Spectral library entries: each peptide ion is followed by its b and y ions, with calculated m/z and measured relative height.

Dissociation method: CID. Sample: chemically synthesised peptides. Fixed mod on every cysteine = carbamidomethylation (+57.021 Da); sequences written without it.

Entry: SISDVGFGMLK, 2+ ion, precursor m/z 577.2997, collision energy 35
    201.123;25% (b2)
    260.197;5% (y2)
    288.155;3% (b3)
    298.167;1% (y5++)
    376.212;3% (y7++)
    391.237;6% (y3)
    403.182;8% (b4)
    433.726;2% (y8++)
    448.259;12% (y4)
    477.242;28% (y9++)
    502.251;19% (b5)
    533.784;47% (y10++)
    559.272;52% (b6)
    595.327;11% (y5)
    652.349;41% (y6)
    706.341;6% (b7)
    751.417;12% (y7)
    763.362;3% (b8)
    866.444;9% (y8)
    894.403;10% (b9)
    953.476;100% (y9)
    1007.487;12% (b10)

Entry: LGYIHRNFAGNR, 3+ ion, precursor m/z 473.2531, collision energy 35
    171.113;4% (b2)
    175.119;2% (y1)
    282.648;1% (y5++)
    289.162;4% (y2)
    334.176;16% (b3)
    346.183;11% (y3)
    370.714;10% (b6++)
    417.220;74% (y4)
    417.720;33% (y7++)
    427.735;9% (b7++)
    447.260;5% (b4)
    486.250;100% (y8++)
    501.269;18% (b8++)
    536.788;14% (b9++)
    542.792;48% (y9++)
    564.289;7% (y5)
    565.299;3% (b10++)
    584.319;8% (b5)
    622.320;3% (b11++)
    624.323;39% (y10++)
    652.834;65% (y11++)
    678.332;7% (y6)

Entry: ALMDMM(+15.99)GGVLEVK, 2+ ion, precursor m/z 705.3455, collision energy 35
    246.181;17% (y2)
    316.169;3% (b3)
    375.224;21% (y3)
    424.731;2% (y8++)
    431.196;8% (b4)
    488.308;36% (y4)
    490.251;8% (y9++)
    547.765;2% (y10++)
    562.236;10% (b5)
    587.376;5% (y5)
    613.285;100% (y11++)
    644.398;9% (y6)
    669.827;6% (y12++)
    766.293;3% (b7)
    823.315;3% (b8)
    848.455;34% (y8)
    922.383;23% (b9)
    979.495;22% (y9)
    1035.467;31% (b10)
    1094.522;38% (y10)
    1164.510;32% (b11)
    1225.562;17% (y11)
    1263.578;26% (b12)

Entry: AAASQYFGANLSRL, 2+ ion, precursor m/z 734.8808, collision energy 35
    288.203;17% (y2)
    301.151;4% (b4)
    375.235;33% (y3)
    429.209;12% (b5)
    439.248;2% (y8++)
    488.319;24% (y4)
    520.780;4% (y9++)
    584.809;10% (y10++)
    592.273;29% (b6)
    602.362;52% (y5)
    628.325;23% (y11++)
    663.844;19% (y12++)
    669.333;100% (b13++)
    673.399;22% (y6)
    699.362;4% (y13++)
    730.421;12% (y7)
    739.341;3% (b7)
    796.362;9% (b8)
    867.400;21% (b9)
    877.489;93% (y8)
    981.442;11% (b10)
    1040.552;71% (y9)
    1094.526;32% (b11)
    1168.611;17% (y10)
    1181.559;14% (b12)
    1255.643;9% (y11)
    1326.680;1% (y12)

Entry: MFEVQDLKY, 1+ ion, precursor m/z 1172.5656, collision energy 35
    408.159;34% (b3)
    423.260;8% (y3)
    507.227;33% (b4)
    538.287;14% (y4)
    635.286;20% (b5)
    666.346;15% (y5)
    750.313;66% (b6)
    765.414;36% (y6)
    863.397;100% (b7)
    894.457;13% (y7)
    991.492;55% (b8)
    1041.525;3% (y8)

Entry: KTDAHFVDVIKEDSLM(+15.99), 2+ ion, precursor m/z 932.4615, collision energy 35
    345.177;6% (b3)
    366.169;3% (y3)
    416.214;3% (b4)
    481.196;2% (y4)
    553.273;18% (b5)
    610.239;5% (y5)
    656.329;2% (y11++)
    692.367;5% (b12++)
    700.341;19% (b6)
    724.858;2% (y12++)
    738.334;34% (y6)
    749.880;23% (b13++)
    760.377;5% (y13++)
    793.396;15% (b14++)
    799.410;31% (b7)
    817.890;10% (y14++)
    849.938;100% (b15++)
    851.418;37% (y7)
    868.414;31% (y15++)
    914.437;50% (b8)
    950.486;23% (y8)
    1013.505;29% (b9)
    1065.513;26% (y9)
    1126.589;55% (b10)
    1164.582;19% (y10)
    1254.684;13% (b11)
    1311.650;16% (y11)
    1383.727;6% (b12)
    1448.709;6% (y12)
    1498.754;11% (b13)
    1519.746;13% (y13)
    1585.786;2% (b14)

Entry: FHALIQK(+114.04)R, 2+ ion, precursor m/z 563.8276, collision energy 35
    175.119;2% (y1)
    285.135;74% (b2)
    356.172;35% (b3)
    417.257;7% (y2)
    469.256;17% (b4)
    490.293;31% (y7++)
    545.315;34% (y3)
    582.340;13% (b5)
    658.399;31% (y4)
    710.398;6% (b6)
    771.484;39% (y5)
    842.521;100% (y6)
    952.536;4% (b7)
    979.580;1% (y7)

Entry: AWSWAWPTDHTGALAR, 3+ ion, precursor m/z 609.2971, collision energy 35
    258.124;10% (b2)
    345.156;3% (b3)
    359.240;2% (y3)
    471.244;1% (y9++)
    487.299;4% (y5)
    519.770;21% (y10++)
    531.235;2% (b4)
    588.346;4% (y6)
    602.272;2% (b5)
    612.810;5% (y11++)
    648.328;30% (y12++)
    725.405;2% (y7)
    741.368;21% (y13++)
    784.884;100% (y14++)
    788.352;4% (b6)
    840.432;6% (y8)
    1038.533;1% (y10)

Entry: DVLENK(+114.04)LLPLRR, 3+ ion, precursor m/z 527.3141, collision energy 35
    215.103;19% (b2)
    271.182;6% (y4++)
    328.187;6% (b3)
    384.266;3% (y6++)
    463.751;14% (b7++)
    505.335;4% (y7++)
    541.357;2% (y4)
    562.357;37% (y8++)
    626.878;100% (y9++)
    683.420;79% (y10++)
    732.954;2% (y11++)
    926.494;1% (b7)

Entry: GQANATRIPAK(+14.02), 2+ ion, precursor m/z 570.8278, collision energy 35
    161.128;5% (y1)
    186.087;18% (b2)
    232.166;4% (y2)
    257.124;11% (b3)
    299.705;2% (y5++)
    329.218;92% (y3)
    350.229;2% (y6++)
    371.167;3% (b4)
    385.748;4% (y7++)
    406.722;2% (b8++)
    442.302;51% (y4)
    455.249;9% (b9++)
    478.288;68% (y9++)
    490.767;11% (b10++)
    542.317;23% (y10++)
    543.252;6% (b6)
    598.404;11% (y5)
    699.451;74% (y6)
    770.488;28% (y7)
    812.437;90% (b8)
    884.531;33% (y8)
    909.490;4% (b9)
    955.568;53% (y9)
    980.527;100% (b10)

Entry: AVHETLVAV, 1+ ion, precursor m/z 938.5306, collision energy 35
    308.172;1% (b3)
    437.214;4% (b4)
    538.262;7% (b5)
    651.346;40% (b6)
    750.414;100% (b7)
    768.425;5% (y7)
    821.452;75% (b8)

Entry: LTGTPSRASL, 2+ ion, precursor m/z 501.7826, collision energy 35
    215.139;16% (b2)
    219.134;2% (y2)
    272.160;3% (b3)
    290.171;1% (y3)
    315.682;7% (y6++)
    357.201;1% (b7++)
    373.208;42% (b4)
    392.719;3% (b8++)
    394.717;5% (y8++)
    436.235;26% (b9++)
    445.241;37% (y9++)
    446.272;6% (y4)
    470.261;17% (b5)
    533.304;1% (y5)
    630.357;100% (y6)
    713.394;2% (b7)
    731.405;4% (y7)
    784.431;3% (b8)
    788.426;48% (y8)
    871.463;3% (b9)
    889.474;3% (y9)

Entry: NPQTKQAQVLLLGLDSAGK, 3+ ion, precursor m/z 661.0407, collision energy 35
    275.171;2% (y3)
    340.162;2% (b3)
    362.203;6% (y4)
    384.704;2% (b7++)
    437.256;2% (y9++)
    441.209;2% (b4)
    448.733;3% (b8++)
    477.230;12% (y5)
    493.798;2% (y10++)
    498.267;13% (b9++)
    543.332;1% (y11++)
    554.809;36% (b10++)
    569.304;3% (b5)
    590.314;18% (y6)
    607.361;4% (y12++)
    611.351;57% (b11++)
    642.880;7% (y13++)
    647.336;100% (y7)
    667.893;6% (b12++)
    696.404;29% (b13++)
    697.363;5% (b6)
    706.909;1% (y14++)
    752.946;19% (b14++)
    760.420;40% (y8)
    768.400;3% (b7)
    770.956;2% (y15++)
    810.459;14% (b15++)
    821.480;3% (y16++)
    853.975;5% (b16++)
    873.504;22% (y9)
    885.510;3% (y17++)
    889.494;15% (b17++)
    896.458;4% (b8)
    918.005;6% (b18++)
    934.036;1% (y18++)
    986.588;9% (y10)
    995.527;4% (b9)
    1085.656;3% (y11)
    1108.611;2% (b10)